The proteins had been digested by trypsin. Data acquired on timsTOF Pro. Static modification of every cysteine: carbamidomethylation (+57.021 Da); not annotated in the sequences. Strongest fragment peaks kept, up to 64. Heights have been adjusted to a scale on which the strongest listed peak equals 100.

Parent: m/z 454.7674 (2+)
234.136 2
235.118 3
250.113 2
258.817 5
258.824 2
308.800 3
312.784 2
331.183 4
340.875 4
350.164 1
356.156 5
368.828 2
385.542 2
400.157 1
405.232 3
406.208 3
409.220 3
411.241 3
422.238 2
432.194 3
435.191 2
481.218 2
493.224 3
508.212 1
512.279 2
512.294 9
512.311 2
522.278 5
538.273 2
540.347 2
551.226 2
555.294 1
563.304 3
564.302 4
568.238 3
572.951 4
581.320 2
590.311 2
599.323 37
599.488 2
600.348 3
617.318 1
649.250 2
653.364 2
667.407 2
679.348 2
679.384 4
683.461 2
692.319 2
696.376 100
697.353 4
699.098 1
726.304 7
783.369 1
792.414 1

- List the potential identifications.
  - VLPSTVHR, probability 0.99

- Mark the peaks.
  y7²⁺ 405.232
y3 411.241
y4 512.294
y5-H2O 581.320
y5 599.323
y6-NH3 679.348
y6 696.376

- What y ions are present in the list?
  y3, y4, y5, y6 and y7.

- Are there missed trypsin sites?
  Zero.

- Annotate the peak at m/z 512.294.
  That peak, m/z 512.294, is y4: the last 4 residues (TVHR), charge 1+.